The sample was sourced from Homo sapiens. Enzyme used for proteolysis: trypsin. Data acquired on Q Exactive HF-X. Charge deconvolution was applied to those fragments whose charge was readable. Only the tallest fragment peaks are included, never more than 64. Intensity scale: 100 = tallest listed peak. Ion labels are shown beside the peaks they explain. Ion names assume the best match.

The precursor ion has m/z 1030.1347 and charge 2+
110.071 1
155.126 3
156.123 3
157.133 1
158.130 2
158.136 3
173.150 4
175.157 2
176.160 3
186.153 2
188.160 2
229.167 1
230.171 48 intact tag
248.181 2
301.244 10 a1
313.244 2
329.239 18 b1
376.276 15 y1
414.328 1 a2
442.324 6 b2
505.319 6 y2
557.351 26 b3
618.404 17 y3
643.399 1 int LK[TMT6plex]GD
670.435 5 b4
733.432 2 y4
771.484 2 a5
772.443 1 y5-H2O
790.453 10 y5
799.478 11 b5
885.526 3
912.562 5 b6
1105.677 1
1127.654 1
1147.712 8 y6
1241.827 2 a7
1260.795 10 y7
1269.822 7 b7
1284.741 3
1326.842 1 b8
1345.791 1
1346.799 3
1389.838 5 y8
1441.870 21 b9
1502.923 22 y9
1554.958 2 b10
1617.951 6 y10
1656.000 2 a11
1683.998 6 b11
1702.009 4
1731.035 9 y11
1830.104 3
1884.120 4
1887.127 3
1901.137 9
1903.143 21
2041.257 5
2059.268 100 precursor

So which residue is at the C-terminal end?
That is lysine (K).

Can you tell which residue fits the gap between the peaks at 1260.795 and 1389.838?
Here the gap is 129.043, a match for glutamate (E) with its residue mass of 129.043.

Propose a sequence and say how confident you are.
[TMT6plex]-VLDLELK[TMT6plex]GDIEK[TMT6plex]
Conf.: firm, 99%

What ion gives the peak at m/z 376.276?
m/z 376.276 represents y1, namely the last residue (K), charge 1+.

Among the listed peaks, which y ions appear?
y1, y2, y3, y4, y5, y6, y7, y8, y9, y10 and y11.

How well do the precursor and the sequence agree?
The calculated m/z is 1030.1345, so the error is +0.2 ppm.